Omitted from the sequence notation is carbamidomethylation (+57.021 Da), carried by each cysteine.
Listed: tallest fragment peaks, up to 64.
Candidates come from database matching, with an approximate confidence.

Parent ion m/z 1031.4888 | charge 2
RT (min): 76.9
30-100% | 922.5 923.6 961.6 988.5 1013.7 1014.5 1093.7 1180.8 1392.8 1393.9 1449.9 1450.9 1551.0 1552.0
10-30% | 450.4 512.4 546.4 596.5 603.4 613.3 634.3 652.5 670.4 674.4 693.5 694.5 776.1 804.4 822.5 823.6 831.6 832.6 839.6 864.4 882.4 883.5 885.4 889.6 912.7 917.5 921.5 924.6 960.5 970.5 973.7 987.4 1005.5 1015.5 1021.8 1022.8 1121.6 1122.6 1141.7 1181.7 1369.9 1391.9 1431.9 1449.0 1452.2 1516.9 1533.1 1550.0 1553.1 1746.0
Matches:
  YGYQTGPDSAVTQ(+0.98)FTQVAK (0.98)
Elemental formula: C92H136N22O32; Theoretical neutral mass: 2060.9691 Da; Error: -2.9 ppm; Observed mass: 2060.963 Da
Annotation: y5 at 546.4 | y6 at 693.5 | y7 at 822.5 | y8 at 923.6 | y10 at 1093.7 | y11 at 1180.8 | y13 at 1392.8 | y14 at 1449.9 | y15 at 1551.0 | y15 2+ at 776.1 | y17 2+ at 921.5 | b4 at 512.4 | b5 at 613.3 | b6 at 670.4 | b8 at 882.4 | b16 at 1746.0 | y14-H2O at 1431.9 | y17-H2O 2+ at 912.7 | b5-NH3 at 596.5 | b8-H2O at 864.4 | b11-H2O at 1121.6 | precursor-H2O 2+ at 1022.8 | y7 isotope at 823.6 | b8 isotope at 883.5 | y8 isotope at 924.6 | y11 isotope at 1181.7 | y13 isotope at 1393.9 | y14 isotope at 1450.9 | y15 isotope at 1552.0

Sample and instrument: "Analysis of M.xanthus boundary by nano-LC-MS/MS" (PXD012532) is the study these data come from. This sample is of Myxococcus xanthus DK 1622 origin. The sample: strain: DK1622; material: colony cells from interaction zone; medium: CTT agar (1.5%); pairing: wild type with wild type (non-boundary); genotype: wild type. The digest was prepared with trypsin. Setup: LTQ Orbitrap Velos, CID. Low-resolution MS/MS; allow 0.5 m/z on fragment masses.